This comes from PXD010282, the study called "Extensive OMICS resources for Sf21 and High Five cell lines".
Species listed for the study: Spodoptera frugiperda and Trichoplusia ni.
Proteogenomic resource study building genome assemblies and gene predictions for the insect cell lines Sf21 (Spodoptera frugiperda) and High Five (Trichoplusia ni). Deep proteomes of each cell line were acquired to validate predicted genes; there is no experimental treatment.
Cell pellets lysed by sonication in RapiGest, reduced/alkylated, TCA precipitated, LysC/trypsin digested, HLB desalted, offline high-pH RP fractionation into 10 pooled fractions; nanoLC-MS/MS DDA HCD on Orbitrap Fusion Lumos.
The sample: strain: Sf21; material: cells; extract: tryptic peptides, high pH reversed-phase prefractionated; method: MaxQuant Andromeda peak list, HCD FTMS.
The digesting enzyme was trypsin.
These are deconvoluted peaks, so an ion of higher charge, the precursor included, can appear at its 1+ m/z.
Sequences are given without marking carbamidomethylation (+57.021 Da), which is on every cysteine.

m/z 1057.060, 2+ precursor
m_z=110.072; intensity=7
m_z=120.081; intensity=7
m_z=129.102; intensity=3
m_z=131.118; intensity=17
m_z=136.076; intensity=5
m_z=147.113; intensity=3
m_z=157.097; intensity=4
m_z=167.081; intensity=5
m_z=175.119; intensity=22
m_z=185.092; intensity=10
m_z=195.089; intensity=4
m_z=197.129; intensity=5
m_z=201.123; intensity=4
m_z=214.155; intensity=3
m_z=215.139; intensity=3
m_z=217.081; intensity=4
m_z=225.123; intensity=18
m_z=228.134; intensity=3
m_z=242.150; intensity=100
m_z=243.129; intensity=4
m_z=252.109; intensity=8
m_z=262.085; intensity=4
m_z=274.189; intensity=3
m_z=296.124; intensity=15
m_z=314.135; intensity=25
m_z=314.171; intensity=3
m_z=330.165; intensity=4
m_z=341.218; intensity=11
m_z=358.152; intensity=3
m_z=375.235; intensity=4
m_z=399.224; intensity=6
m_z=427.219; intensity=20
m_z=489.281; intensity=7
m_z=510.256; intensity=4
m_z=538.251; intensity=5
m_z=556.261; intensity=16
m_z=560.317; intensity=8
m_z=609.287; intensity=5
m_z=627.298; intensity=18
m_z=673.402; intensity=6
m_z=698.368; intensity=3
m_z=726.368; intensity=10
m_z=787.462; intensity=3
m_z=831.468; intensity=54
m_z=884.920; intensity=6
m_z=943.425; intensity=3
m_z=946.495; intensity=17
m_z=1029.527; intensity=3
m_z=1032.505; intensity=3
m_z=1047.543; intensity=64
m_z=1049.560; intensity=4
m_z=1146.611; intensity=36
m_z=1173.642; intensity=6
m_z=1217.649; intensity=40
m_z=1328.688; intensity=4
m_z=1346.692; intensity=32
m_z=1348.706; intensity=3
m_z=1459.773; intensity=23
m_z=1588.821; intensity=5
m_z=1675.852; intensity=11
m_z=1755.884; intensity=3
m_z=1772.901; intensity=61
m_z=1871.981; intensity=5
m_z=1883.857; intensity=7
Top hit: LQVPSELEAVTN(+0.98)GTLANTVR (0.99)
Mods: deamidation on N12
Monoisotopic mass: 2112.1063 Da
Backbone bonds with an ion: 17 of 19
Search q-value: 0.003
Protein: Wiskott-Aldrich syndrome protein family member (LOC118271576, A0A2H1W8Z2)
Protein positions: 22-41
Species: Spodoptera frugiperda
Observed mass: 2112.105 Da
Residues whose order the peaks leave open: L1-Q2, G13-T14
Peaks accounted for: 175.119 (y_1), 274.189 (y_2), 375.235 (y_3), 489.281 (y_4), 560.317 (y_5), 673.402 (y_6), 831.468 (y_8), 946.495 (y_9), 1047.543 (y_10), 1146.611 (y_11), 1217.649 (y_12), 1346.692 (y_13), 1459.773 (y_14), 1588.821 (y_15), 1675.852 (y_16), 1772.901 (y_17), 1871.981 (y_18), 242.150 (b_2), 341.218 (b_3), 1029.527 (y_10-H2O), 1328.688 (y_13-H2O), 1755.884 (y_17-NH3), 225.123 (b_2-NH3), 1049.560 (b_10-NH3), 214.155 (a_2), 157.097 (internal PS-CO), 167.081 (internal PS-H2O), 185.092 (internal PS), 197.129 (internal VP), 201.123 (internal VT), 215.139 (internal TL), 217.081 (internal SE), 228.134 (internal QV), 296.124 (internal PSE-H2O), 314.135 (internal PSE), 314.171 (internal LEA), 330.165 (internal SEL), 427.219 (internal PSEL), 556.261 (internal PSELE), 627.298 (internal PSELEA)